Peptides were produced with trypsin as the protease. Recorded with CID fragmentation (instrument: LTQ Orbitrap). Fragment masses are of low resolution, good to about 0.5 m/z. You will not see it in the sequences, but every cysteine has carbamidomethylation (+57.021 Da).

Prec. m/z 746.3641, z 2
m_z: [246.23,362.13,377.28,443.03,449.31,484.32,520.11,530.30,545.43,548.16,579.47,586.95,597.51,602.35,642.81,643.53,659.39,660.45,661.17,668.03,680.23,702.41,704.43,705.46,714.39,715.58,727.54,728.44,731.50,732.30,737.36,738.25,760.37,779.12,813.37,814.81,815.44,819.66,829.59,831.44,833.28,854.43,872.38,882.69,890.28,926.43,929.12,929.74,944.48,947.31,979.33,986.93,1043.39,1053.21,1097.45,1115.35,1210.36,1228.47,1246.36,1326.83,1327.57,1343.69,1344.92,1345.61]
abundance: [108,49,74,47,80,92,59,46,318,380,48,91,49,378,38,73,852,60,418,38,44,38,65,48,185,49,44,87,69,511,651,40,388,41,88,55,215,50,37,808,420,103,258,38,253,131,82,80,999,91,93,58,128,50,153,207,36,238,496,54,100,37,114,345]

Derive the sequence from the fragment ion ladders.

The precursor sits at m/z 746.3641 with charge 2+, so the neutral mass is 1490.714 Da.

y ladder, starting at 19.018 for water plus a proton, read from the C-terminus:
y2 246.23: +227.21 = tentatively A + R, or K/Q + V, or L/I + N, order unknown
y3 377.28: +131.05 = M
y5 545.43: +168.15 = tentatively A + P, order unknown
y6 602.35: +56.92 = G
y7 659.39: +57.04 = G
y8 760.37: +100.98 = T
y9 831.44: +71.07 = A
y10 944.48: +113.04 = L/I
y11 1043.39: +98.91 = V
Between the last y ion and the whole peptide (MH+): 448.33 = residues not identified by this step

The b series goes from the N-terminus, and its starting value is a proton (1.007):
b 449.31: +448.30 = residues not identified by this step
b 548.16: +98.85 = V
b 661.17: +113.01 = L/I
b 732.30: +71.13 = A
b 833.28: +100.98 = T
b 890.28: +57.00 = G
b 947.31: +57.03 = G
b 1115.35: +168.04 = tentatively A + P, order unknown
b 1246.36: +131.01 = M
b 1345.61: +99.25 = V
What remains between the final b ion and the whole peptide (MH+, less water)? 128.10 = K/Q

The steps fix [448.30]VLATGG[168.04]MV(K/Q), where a mass stands for residues that they leave open. Each L may be isoleucine.

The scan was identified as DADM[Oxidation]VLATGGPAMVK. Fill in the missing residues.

DADM[Oxidation] accounts for the 448.30 gap (calc. 448.126).
PA accounts for the 168.04 gap (calc. 168.090).
Total: 1490.711 Da calculated, 1490.714 Da from the precursor.

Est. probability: 0.99
Fragment annotation: [(246.23, "y2"), (377.28, "y3"), (449.31, "b4"), (520.11, "a5"), (530.30, "b5-H2O"), (545.43, "y5"), (548.16, "b5"), (586.95, "y12-H2O^2"), (602.35, "y6"), (659.39, "y7"), (660.45, "y7 M+1"), (661.17, "b6"), (714.39, "b7-H2O"), (715.58, "b7-H2O M+1"), (732.30, "b7"), (737.36, "precursor-H2O^2"), (760.37, "y8"), (813.37, "y9-H2O"), (815.44, "b8-H2O"), (831.44, "y9"), (833.28, "b8"), (872.38, "b9-H2O"), (890.28, "b9"), (926.43, "y10-H2O"), (944.48, "y10"), (947.31, "b10"), (1043.39, "y11"), (1097.45, "b12-H2O"), (1115.35, "b12"), (1228.47, "b13-H2O"), (1246.36, "b13"), (1327.57, "b14-H2O"), (1345.61, "b14")]